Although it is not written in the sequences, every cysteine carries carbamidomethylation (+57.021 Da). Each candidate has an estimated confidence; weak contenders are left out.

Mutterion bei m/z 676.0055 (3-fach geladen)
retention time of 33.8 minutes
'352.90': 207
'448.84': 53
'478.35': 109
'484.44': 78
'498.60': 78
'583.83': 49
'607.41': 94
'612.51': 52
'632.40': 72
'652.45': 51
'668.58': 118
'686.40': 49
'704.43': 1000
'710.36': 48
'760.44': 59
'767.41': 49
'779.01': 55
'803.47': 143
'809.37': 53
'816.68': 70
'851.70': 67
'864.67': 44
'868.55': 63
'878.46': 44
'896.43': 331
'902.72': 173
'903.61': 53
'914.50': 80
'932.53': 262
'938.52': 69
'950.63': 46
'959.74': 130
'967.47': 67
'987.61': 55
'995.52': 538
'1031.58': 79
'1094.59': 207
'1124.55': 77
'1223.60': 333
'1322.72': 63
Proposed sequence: VWASHADEVVEVPEGFVR
Estimated confidence: 0.99
PTMs: none; Molecular formula: C92H136N24O28; Precursor error: -0.5 ppm; Precursor neutral mass: 2024.995 Da; Order not fixed by the main ion series: V1-A6, G15-R18
What each peak is:
352.90,y6++
448.84,b8++
478.35,y4
607.41,y5
612.51,b11++
652.45,b6
686.40,y6-H2O
704.43,y6
710.36,b13++
767.41,b7
803.47,y7
878.46,b8-H2O
896.43,b8
914.50,y8-H2O
932.53,y8
995.52,b9
1031.58,y9
1094.59,b10
1223.60,b11
1322.72,b12

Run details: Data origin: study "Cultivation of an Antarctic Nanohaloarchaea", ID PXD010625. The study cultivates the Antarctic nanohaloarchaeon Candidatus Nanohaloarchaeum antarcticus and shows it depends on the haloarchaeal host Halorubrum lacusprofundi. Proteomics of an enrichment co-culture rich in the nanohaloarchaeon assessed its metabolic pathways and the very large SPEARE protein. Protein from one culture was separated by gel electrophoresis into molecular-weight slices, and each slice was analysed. The sample: run type: fraction series; organism: Candidatus Nanohaloarchaeum antarcticus with Halorubrum lacusprofundi (enrichment co-culture); material: cells (whole cell protein extract); extract: SDS-PAGE gel slice, in-gel trypsin digest; fraction: gel slice below 52 kDa. Protein cleavage by trypsin. Acquisition instrument: Orbitrap Fusion Lumos. MS2 resolution: low (0.5 m/z tolerance).